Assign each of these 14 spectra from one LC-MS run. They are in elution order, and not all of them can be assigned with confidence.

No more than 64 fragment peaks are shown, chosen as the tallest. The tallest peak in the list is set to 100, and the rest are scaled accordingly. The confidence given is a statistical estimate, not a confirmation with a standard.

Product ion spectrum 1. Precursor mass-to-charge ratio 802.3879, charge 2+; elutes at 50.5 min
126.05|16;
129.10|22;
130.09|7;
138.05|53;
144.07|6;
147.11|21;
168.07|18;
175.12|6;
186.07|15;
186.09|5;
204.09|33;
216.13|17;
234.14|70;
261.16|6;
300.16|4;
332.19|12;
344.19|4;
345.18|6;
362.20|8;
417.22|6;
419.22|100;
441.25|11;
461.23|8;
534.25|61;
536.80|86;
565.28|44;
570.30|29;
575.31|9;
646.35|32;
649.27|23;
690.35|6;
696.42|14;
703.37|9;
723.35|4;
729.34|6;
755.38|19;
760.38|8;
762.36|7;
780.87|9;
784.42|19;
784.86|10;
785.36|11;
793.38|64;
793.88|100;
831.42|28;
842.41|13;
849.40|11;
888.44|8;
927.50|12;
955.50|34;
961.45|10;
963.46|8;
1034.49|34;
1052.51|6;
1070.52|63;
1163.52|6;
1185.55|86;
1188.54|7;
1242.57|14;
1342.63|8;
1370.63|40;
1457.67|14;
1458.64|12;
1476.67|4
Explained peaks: [(129.10, "y1-H2O"), (130.09, "y1-NH3"), (147.11, "y1"), (216.13, "y2-H2O"), (234.14, "y2"), (441.25, "b4"), (570.30, "b5"), (729.34, "b14 2+"), (755.38, "b7"), (793.38, "precursor-H2O 2+"), (793.88, "precursor-NH3 2+"), (849.40, "y8"), (1034.49, "y10"), (1163.52, "y11"), (1370.63, "b13"), (1457.67, "b14")]
Possible identities:
1) RGQVEGQGVE(cam)DGTSK (very low, 20%)
2) RGQVEGQGVED(cam)GTSK (very low, 20%)

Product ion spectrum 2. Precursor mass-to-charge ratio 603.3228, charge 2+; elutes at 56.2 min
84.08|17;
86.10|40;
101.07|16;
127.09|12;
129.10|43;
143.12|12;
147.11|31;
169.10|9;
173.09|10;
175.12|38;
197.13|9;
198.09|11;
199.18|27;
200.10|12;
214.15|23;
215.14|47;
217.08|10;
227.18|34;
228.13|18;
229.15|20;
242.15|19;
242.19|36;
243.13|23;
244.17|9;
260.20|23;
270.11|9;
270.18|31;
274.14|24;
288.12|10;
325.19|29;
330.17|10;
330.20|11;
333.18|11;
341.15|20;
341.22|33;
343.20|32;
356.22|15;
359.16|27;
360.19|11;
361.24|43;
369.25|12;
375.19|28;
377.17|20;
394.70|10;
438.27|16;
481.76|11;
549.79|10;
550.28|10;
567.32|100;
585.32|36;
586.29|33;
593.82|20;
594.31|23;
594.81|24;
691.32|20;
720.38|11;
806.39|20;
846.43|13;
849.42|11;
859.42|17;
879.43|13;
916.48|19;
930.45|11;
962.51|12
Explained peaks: no assignments
Possible identities: unidentified

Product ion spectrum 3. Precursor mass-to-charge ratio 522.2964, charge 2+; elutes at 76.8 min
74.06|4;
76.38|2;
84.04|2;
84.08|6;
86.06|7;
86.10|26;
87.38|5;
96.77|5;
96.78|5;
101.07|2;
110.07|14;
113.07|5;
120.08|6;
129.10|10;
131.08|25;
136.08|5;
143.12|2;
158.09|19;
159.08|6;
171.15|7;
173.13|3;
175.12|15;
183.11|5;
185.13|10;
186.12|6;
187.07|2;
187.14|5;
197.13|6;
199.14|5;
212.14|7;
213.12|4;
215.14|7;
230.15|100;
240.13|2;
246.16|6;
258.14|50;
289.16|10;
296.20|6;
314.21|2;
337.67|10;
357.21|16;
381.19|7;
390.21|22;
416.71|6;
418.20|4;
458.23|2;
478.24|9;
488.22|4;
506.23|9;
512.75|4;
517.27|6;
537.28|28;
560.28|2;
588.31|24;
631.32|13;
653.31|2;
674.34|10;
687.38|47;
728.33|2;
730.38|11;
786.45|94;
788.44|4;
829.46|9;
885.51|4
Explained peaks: [(74.06, "imm(T)"), (84.04, "imm(E-H2O)"), (131.08, "a1"), (158.09, "y1-NH3"), (159.08, "b1"), (171.15, "internal VV-CO"), (175.12, "y1"), (199.14, "internal VV"), (230.15, "a2"), (240.13, "b2-H2O"), (258.14, "b2"), (289.16, "y2"), (357.21, "b3"), (418.20, "y3"), (517.27, "y4"), (588.31, "y5"), (687.38, "y6"), (786.45, "y7"), (885.51, "y8")]
Possible identities:
1) (cam)-TVVVAVENR (moderate, 80%)

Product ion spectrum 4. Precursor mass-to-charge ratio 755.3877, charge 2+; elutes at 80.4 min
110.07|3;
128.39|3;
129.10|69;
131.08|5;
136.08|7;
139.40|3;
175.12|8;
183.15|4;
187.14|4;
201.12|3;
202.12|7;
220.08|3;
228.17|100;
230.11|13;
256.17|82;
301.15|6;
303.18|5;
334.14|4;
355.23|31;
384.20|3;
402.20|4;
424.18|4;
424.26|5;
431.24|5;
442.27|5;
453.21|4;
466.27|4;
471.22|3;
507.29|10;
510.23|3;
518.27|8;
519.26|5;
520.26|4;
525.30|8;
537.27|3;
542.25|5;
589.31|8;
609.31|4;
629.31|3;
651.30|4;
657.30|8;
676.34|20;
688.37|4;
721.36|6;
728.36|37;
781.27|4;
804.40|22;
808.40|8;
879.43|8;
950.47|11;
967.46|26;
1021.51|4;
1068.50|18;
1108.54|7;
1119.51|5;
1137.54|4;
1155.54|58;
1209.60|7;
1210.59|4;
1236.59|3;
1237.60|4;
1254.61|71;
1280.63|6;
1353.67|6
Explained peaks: [(129.10, "a1"), (136.08, "imm(Y)"), (175.12, "y1"), (228.17, "a2"), (256.17, "b2"), (303.18, "y3"), (355.23, "b3"), (424.26, "b4-H2O"), (431.24, "y5"), (442.27, "b4"), (518.27, "y6"), (525.30, "b5-H2O"), (589.31, "y7"), (676.34, "y8"), (688.37, "b6-H2O"), (804.40, "y9"), (967.46, "y10"), (1068.50, "y11"), (1137.54, "y12-H2O"), (1155.54, "y12"), (1236.59, "y13-H2O"), (1237.60, "y13-H2O isotope"), (1254.61, "y13"), (1353.67, "y14")]
Possible identities:
1) (cam)-VVVSTYQSASGAGAR (moderate, 80%)

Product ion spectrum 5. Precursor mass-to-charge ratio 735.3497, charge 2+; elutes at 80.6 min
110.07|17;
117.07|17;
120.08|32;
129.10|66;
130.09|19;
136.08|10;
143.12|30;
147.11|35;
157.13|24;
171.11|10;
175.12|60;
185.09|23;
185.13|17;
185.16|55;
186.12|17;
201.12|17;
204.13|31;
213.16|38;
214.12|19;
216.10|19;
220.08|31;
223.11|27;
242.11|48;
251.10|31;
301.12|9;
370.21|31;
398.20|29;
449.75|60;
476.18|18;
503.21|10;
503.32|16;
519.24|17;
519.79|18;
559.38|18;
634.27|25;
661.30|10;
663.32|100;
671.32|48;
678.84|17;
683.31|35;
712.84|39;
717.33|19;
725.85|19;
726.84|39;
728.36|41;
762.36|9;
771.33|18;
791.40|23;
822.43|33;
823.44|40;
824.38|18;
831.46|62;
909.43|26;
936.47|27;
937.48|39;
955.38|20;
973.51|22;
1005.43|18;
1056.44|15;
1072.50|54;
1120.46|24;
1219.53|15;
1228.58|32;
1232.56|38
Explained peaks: [(117.07, "a1"), (120.08, "imm(F)"), (129.10, "y1-H2O"), (130.09, "y1-NH3"), (136.08, "imm(Y)"), (147.11, "y1"), (214.12, "a2"), (242.11, "b2"), (370.21, "a4"), (398.20, "b4"), (519.24, "y4"), (634.27, "y5"), (663.32, "y11 2+"), (762.36, "y6"), (909.43, "y7"), (1072.50, "y8"), (1228.58, "y10")]
Possible identities:
1) (cam)-SPGVYFKDEQDK (low, 55%)

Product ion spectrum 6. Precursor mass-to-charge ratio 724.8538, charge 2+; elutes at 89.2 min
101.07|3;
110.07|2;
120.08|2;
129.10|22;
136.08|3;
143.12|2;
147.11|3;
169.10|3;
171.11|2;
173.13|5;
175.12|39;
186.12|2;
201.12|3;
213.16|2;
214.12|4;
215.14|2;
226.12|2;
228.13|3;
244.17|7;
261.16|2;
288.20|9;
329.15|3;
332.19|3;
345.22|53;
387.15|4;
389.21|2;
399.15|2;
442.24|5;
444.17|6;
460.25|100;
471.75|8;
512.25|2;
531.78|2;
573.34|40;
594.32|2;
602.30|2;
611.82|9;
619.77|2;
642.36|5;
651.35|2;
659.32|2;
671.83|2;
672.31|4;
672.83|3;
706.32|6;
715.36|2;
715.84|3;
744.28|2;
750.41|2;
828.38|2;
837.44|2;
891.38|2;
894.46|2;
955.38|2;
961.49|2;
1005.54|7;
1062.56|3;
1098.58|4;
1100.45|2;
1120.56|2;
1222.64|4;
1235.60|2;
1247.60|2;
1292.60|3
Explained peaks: [(129.10, "a1"), (136.08, "imm(Y)"), (147.11, "y1"), (186.12, "a2"), (214.12, "b2"), (261.16, "y2"), (329.15, "b3"), (332.19, "y3"), (444.17, "b4"), (594.32, "y5"), (715.84, "precursor-H2O 2+"), (750.41, "y7"), (837.44, "y8"), (1005.54, "y10"), (1120.56, "y11"), (1235.60, "y12"), (1292.60, "y13")]
Possible identities:
1) (cam)-VGDDPASGVYVANK (moderate, 70%)

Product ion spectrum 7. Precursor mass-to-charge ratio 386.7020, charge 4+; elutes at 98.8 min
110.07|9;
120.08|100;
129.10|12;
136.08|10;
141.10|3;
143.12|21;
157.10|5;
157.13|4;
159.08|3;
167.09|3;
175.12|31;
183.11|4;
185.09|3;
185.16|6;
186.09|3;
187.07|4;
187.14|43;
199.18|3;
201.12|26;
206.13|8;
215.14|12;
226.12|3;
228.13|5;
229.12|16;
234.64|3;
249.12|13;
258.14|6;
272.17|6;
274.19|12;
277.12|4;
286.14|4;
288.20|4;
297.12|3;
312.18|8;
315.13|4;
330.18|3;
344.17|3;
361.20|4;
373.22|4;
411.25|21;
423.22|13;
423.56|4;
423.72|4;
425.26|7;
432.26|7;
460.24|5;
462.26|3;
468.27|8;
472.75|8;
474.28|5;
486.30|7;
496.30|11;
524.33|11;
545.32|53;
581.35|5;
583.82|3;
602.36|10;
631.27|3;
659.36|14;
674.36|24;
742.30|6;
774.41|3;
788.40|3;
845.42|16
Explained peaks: [(110.07, "imm(H)"), (120.08, "imm(F)"), (175.12, "y1"), (234.64, "y3 2+"), (249.12, "a2"), (274.19, "y2"), (277.12, "b2"), (462.26, "y7 2+"), (468.27, "y3"), (581.35, "y4"), (583.82, "y9 2+")]
Possible identities:
1) FETDKNDLLH(cam)VR (very low, 35%)
2) FETDKND(cam)LLHVR (very low, 30%)

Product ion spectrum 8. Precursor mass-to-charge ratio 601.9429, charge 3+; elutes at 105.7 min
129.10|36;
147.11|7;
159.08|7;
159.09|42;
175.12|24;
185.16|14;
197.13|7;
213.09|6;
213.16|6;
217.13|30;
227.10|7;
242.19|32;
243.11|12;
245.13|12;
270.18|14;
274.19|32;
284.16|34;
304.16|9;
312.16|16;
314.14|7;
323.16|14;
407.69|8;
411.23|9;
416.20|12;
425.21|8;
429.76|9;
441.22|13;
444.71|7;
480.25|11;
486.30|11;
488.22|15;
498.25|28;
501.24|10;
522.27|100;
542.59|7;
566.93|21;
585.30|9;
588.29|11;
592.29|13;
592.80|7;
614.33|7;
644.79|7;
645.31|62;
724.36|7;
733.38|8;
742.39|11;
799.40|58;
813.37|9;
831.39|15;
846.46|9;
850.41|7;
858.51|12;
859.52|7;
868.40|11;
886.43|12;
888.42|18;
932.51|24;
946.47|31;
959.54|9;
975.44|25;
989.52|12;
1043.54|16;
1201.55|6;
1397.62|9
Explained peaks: [(159.09, "imm(W)"), (175.12, "y1"), (304.16, "y2"), (323.16, "y5 2+"), (407.69, "y6-NH3 2+"), (416.20, "y6 2+"), (441.22, "y3"), (444.71, "y7 2+"), (588.29, "y4"), (645.31, "y5"), (813.37, "y6-H2O"), (831.39, "y6"), (888.42, "y7")]
Possible identities:
1) MQ(deam)VVEAEQGWGFHER (moderate, 65%)
2) MQVVEAEQ(deam)GWGFHER (very low, 25%)

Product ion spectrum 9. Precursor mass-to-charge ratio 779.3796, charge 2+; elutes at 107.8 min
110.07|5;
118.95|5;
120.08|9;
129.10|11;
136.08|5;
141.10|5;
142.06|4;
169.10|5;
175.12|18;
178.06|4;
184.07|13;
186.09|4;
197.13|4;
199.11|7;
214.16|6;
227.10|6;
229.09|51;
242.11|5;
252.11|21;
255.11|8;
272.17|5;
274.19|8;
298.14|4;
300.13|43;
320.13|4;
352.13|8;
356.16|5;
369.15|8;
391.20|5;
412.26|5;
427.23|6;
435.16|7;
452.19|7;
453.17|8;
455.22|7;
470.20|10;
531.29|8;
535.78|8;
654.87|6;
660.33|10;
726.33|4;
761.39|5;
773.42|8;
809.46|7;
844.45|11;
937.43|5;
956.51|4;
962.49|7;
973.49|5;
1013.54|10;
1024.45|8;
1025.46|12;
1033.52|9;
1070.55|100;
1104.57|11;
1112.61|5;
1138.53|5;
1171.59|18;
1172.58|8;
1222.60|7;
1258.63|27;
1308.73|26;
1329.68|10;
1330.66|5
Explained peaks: [(175.12, "y1"), (186.09, "internal NA"), (199.11, "internal TP"), (227.10, "internal PE"), (229.09, "b2"), (274.19, "y2"), (298.14, "internal PEA"), (300.13, "b3"), (369.15, "b4-H2O"), (470.20, "b5-H2O"), (531.29, "y4"), (535.78, "y9 2+"), (660.33, "y5"), (773.42, "y6"), (844.45, "y7"), (973.49, "y8"), (1070.55, "y9"), (1171.59, "y10"), (1258.63, "y11"), (1329.68, "y12")]
Possible identities:
1) (cam)-GNASTPEALEEQVR (moderate, 70%)

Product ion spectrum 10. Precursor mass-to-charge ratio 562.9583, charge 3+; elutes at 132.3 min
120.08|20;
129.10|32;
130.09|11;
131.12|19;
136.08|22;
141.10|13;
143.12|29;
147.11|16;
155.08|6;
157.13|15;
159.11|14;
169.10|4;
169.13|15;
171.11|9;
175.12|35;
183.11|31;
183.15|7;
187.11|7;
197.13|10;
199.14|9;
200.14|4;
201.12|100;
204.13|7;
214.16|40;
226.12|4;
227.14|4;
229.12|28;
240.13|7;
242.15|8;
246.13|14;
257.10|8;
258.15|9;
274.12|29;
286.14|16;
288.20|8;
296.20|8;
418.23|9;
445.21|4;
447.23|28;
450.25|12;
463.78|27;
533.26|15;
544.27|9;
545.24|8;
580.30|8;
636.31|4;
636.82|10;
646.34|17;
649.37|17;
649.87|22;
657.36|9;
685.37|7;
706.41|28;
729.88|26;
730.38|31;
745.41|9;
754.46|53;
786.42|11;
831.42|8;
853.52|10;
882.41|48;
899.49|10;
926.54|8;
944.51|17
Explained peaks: [(129.10, "y1-H2O"), (130.09, "y1-NH3"), (147.11, "y1"), (201.12, "a2"), (229.12, "b2"), (258.15, "a3"), (286.14, "b3"), (418.23, "y4"), (533.26, "y5"), (580.30, "y10 2+"), (636.31, "y11-NH3 2+"), (646.34, "y6"), (729.88, "y13 2+"), (730.38, "y13 2+ isotope"), (745.41, "y7"), (786.42, "y14 2+")]
Possible identities:
1) DLGLENK(cam)DVLDAAEK (low, 40%)
2) DLGLENKD(cam)VLDAAEK (very low, 30%)

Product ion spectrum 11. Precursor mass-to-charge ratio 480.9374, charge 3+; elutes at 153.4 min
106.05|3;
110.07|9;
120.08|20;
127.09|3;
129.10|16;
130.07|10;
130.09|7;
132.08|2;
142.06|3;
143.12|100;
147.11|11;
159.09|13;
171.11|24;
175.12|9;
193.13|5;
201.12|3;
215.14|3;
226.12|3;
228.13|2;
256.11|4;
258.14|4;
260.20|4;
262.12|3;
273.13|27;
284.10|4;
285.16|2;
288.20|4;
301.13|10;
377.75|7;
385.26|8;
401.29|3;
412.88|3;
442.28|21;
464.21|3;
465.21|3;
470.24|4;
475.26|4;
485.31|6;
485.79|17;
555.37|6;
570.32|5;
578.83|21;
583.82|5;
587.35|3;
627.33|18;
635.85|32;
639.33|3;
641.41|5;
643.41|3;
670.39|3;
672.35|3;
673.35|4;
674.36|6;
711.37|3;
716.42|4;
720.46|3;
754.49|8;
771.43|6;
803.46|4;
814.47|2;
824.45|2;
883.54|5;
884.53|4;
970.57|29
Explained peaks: [(110.07, "imm(H)"), (120.08, "imm(F)"), (175.12, "y1"), (193.13, "y3 2+"), (288.20, "y2"), (301.13, "b3-H2O"), (385.26, "y3"), (442.28, "y4"), (555.37, "y5"), (670.39, "y6"), (771.43, "y7")]
Possible identities:
1) NGFIHVTDLGPLR via the M+2 peak (high, 85%)

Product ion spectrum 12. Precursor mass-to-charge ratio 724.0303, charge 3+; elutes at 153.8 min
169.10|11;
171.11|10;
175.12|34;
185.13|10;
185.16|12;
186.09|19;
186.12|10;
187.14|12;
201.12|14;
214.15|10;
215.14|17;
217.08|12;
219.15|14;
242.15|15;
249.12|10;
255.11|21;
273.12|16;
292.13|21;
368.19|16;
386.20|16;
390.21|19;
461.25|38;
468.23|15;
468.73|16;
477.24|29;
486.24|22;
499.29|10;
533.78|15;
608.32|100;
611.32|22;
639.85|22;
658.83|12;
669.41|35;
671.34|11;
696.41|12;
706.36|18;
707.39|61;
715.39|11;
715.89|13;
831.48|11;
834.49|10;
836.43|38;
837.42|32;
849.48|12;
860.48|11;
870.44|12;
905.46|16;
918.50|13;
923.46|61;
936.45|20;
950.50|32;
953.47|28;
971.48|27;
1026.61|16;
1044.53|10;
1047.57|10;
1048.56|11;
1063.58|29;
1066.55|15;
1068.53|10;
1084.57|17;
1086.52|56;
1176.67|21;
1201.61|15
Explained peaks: [(175.12, "y1"), (186.09, "b1"), (187.14, "internal TI-CO"), (214.15, "internal LQ-CO"), (215.14, "internal TI"), (217.08, "internal SE"), (242.15, "internal LQ"), (368.19, "internal QKE-H2O"), (386.20, "internal QKE"), (390.21, "y3"), (461.25, "y4"), (477.24, "b8-H2O 2+"), (486.24, "b8 2+"), (533.78, "b9-H2O 2+"), (608.32, "y5"), (658.83, "b11-H2O 2+"), (707.39, "y6"), (836.43, "y7"), (870.44, "b7"), (923.46, "y8"), (953.47, "b8-H2O"), (971.48, "b8"), (1066.55, "b9-H2O"), (1084.57, "b9"), (1086.52, "y9")]
Possible identities:
1) (cam)-QLQKEDATIYSEVFATNR (low, 60%)

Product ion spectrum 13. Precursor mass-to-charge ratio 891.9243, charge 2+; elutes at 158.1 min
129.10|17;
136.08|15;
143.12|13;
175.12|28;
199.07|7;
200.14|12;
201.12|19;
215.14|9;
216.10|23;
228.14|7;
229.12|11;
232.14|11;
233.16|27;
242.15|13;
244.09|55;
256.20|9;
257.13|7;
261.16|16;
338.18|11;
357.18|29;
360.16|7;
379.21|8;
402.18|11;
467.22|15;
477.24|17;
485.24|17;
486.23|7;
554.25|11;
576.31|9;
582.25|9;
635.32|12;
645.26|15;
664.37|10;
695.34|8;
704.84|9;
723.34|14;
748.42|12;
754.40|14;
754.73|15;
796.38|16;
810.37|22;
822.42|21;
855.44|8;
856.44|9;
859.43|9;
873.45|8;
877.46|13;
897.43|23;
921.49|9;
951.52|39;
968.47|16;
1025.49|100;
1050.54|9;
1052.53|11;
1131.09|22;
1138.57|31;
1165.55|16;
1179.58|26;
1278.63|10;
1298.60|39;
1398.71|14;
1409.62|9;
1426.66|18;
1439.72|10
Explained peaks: [(136.08, "imm(Y)"), (175.12, "y1"), (201.12, "internal LD-CO"), (215.14, "internal TL"), (216.10, "a2"), (229.12, "internal LD"), (242.15, "internal LQ"), (244.09, "b2"), (338.18, "y2"), (357.18, "b3"), (402.18, "internal LQC(cam)"), (467.22, "y3"), (485.24, "b4"), (582.25, "y4"), (645.26, "b5"), (695.34, "y5"), (704.84, "y12-H2O 2+"), (796.38, "y6"), (897.43, "y7"), (968.47, "y8"), (1025.49, "y9"), (1138.57, "y10"), (1298.60, "y11"), (1409.62, "y12-NH3"), (1426.66, "y12")]
Possible identities:
1) (cam)-GELQC(cam)IGATTLDEYR (moderate, 70%)

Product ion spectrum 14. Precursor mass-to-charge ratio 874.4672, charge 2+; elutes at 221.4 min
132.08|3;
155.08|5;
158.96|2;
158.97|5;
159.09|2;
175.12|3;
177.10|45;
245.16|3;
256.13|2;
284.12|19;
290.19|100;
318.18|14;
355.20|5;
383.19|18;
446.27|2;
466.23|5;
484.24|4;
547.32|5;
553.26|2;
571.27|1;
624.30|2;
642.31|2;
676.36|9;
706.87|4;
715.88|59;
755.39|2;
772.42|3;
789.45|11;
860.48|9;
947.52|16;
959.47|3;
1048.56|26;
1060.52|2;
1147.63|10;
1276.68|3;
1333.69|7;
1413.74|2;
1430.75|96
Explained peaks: [(155.08, "internal PG"), (175.12, "y1"), (177.10, "a1"), (284.12, "internal PGE"), (290.19, "a2"), (318.18, "b2"), (383.19, "internal PGEV"), (446.27, "y4"), (484.24, "internal PGEVT"), (547.32, "y5"), (571.27, "internal PGEVTS"), (676.36, "y6"), (706.87, "y14-H2O 2+"), (715.88, "y14 2+"), (772.42, "y15 2+"), (789.45, "y7"), (860.48, "y8"), (947.52, "y9"), (1048.56, "y10"), (1147.63, "y11"), (1276.68, "y12"), (1333.69, "y13"), (1430.75, "y14")]
Possible identities:
1) (cam)-FLPGEVTSAIETSLAR (moderate, 65%)

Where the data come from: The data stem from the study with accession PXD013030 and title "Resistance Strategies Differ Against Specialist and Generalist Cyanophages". Conditions of this sample: organism: Synechococcus; treatment: cyanophage infection. Enzyme used for proteolysis: trypsin. MS/MS on Q Exactive, fragmentation by HCD.